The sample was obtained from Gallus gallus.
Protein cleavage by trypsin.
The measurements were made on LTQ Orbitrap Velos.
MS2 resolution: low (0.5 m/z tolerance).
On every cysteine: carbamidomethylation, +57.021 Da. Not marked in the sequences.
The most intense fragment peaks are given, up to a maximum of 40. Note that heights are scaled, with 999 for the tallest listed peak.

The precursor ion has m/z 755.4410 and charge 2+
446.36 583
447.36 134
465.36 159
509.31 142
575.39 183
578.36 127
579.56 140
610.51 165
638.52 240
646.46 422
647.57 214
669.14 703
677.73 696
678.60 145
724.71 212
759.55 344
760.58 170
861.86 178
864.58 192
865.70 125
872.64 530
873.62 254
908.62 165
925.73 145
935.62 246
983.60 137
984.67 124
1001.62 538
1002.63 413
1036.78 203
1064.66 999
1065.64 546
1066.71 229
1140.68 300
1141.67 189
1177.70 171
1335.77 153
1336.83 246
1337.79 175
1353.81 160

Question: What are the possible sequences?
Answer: GVPVREILAELTGR (99%)

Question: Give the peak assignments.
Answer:
1064.66  b(10)
677.73  y(12)++
446.36  y(4)
1065.64  b(10) isotope
1001.62  y(9)
872.64  y(8)
646.46  y(6)
1002.63  y(9) isotope
759.55  y(7)
1140.68  y(10)-NH3
873.62  y(8) isotope
1336.83  y(12)-NH3
935.62  b(9)
638.52  b(6)
647.57  y(6) isotope
864.58  b(8)
1141.67  y(10)-NH3 isotope
575.39  y(5)
1337.79  y(12)-NH3 isotope
1177.70  b(11)
760.58  y(7) isotope
610.51  a(6)
1353.81  y(12)
1335.77  b(13)
509.31  b(5)
579.56  y(10)++
983.60  y(9)-H2O
447.36  y(4) isotope
865.70  b(8) isotope